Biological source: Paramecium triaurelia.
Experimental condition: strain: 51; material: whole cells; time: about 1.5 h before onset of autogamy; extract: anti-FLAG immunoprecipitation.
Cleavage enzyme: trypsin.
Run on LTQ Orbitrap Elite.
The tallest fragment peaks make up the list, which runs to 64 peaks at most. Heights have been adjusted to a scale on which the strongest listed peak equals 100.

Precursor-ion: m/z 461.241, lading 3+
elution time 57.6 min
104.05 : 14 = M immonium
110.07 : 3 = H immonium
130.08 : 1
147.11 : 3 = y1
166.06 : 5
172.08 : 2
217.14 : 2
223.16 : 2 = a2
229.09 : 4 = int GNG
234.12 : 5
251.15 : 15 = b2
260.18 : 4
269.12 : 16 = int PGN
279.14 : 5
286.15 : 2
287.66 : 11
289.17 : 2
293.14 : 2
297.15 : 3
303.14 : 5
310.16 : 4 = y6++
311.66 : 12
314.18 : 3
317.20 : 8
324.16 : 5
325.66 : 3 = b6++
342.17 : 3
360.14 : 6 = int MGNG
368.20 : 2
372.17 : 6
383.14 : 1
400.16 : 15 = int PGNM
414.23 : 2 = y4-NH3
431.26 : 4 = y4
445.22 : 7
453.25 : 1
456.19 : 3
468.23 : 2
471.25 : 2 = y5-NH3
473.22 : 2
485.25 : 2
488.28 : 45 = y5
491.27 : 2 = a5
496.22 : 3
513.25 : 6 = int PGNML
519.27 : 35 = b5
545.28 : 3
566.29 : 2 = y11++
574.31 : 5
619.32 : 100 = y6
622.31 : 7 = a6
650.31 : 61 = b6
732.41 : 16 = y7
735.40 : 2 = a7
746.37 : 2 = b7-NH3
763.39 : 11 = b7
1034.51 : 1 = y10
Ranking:
1) IHPGNMLMGNGLK (99%)
PTMs: none; Molecular formula: C59H100N18O16S2; Calculated monoisotopic mass: 1380.7006 Da; Order not fixed by the main ion series: I1-H2, G4-N5, N10-L12